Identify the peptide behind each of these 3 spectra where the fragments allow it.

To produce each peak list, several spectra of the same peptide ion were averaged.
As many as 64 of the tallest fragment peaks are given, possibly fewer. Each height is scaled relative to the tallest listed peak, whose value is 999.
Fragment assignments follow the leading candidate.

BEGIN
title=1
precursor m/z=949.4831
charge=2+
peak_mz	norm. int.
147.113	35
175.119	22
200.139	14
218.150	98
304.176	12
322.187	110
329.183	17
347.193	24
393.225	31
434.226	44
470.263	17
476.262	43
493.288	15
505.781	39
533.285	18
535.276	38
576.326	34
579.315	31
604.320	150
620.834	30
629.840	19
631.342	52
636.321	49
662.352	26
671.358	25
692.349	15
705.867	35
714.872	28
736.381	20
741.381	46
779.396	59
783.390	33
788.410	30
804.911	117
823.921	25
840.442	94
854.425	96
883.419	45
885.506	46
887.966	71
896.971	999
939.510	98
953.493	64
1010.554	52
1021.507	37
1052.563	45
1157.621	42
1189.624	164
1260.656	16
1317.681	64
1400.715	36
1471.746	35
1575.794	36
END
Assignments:
  147.113 y1 +K
  218.150 y2 +A
  347.193 y3 +E
  434.226 y4 +S
  535.276 y5 +T
  636.321 y6 +T
  783.390 y7 +F
  854.425 y8 +A
  953.493 y9 +V
  1052.563 y10 +V
  1189.624 y11 +H
  1260.656 y12 +A
  1317.681 y13 +G
  322.187 b3 +LAH
  393.225 b4 +A
  200.139 y2-H2O
  329.183 y3-H2O
  304.176 b3-H2O
Matches:
  LAHAM[Carbamidomethyl]GAHVVAFTTSEAK, probability 0.99
Monoisotopic mass: 1896.9516 Da
Share of listed intensity explained: 28%
Cleavages seen: 15 of 17

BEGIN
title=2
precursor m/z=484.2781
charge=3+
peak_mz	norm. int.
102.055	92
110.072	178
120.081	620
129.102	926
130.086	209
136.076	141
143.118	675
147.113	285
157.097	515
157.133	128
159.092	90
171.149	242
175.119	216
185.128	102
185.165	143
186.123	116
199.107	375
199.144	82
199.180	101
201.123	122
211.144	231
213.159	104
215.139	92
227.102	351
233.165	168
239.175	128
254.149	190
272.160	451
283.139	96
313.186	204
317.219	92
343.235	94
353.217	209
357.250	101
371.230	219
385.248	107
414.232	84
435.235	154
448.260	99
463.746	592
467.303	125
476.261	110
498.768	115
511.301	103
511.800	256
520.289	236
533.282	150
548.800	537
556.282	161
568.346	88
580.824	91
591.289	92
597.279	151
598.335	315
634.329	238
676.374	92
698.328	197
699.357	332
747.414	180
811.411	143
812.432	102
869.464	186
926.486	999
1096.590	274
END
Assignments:
  147.113 y1 +K
  317.219 y3 +GI
  448.260 y4 +M
  699.357 y6 +GH[Carbamidomethyl]
  869.464 y8 +GL
  435.235 y8²⁺
  926.486 y9 +G
  463.746 y9²⁺
  520.289 y10²⁺ +I
  1096.590 y11 +G
  548.800 y11²⁺
  598.335 y12²⁺ +V
  676.374 y14²⁺ +GV
  157.097 b2 +VG
  130.086 y1-NH3
  129.102 a2
  171.149 int(VV-CO)
  199.144 int(VV)
  313.186 int(GVVG)
  110.072 imm H
Matches:
  VGVVGIGGLGH[Carbamidomethyl]MGIK, probability 0.85
  VGVVGIGGLGHM[Carbamidomethyl]GIK, probability 0.15
The fragments leave the site open.
Monoisotopic mass: 1449.8126 Da
Share of listed intensity explained: 45%
Cleavages seen: 11 of 14

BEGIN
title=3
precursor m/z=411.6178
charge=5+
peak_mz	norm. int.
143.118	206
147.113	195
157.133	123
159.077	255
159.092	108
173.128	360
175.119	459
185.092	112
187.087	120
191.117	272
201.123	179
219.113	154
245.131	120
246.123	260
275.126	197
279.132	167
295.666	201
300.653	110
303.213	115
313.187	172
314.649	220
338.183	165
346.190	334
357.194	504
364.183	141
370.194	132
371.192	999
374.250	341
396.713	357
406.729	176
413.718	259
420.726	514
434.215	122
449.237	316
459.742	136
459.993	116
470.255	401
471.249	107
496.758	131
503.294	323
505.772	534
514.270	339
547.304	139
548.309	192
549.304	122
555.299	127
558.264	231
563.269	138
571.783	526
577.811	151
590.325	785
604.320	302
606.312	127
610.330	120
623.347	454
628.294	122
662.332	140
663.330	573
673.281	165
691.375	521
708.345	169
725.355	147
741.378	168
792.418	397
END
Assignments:
  175.119 y1 +R
  303.213 y2 +K
  374.250 y3 +A
  503.294 y4 +E
  590.325 y5 +S
  295.666 y5²⁺
  691.375 y6 +T
  346.190 y6²⁺
  792.418 y7 +T
  396.713 y7²⁺
  505.772 y9²⁺ +AF
  555.299 y10²⁺ +V
  496.758 y9-H2O²⁺
  563.269 b5-H2O
  157.133 a2
  514.270 precursor⁴⁺
Matches:
  LAHAM[Carbamidomethyl]GAHVVAFTTSEAKR, probability 0.45
  LAH[Carbamidomethyl]AMGAHVVAFTTSEAKR, probability 0.20
  LAHAMGAH[Carbamidomethyl]VVAFTTSEAKR, probability 0.20
  [Carbamidomethyl]-LAHAMGAHVVAFTTSEAKR, probability 0.10
The fragments leave the site open.

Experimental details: The origin of the sample is Escherichia coli. Fragmentation used: HCD.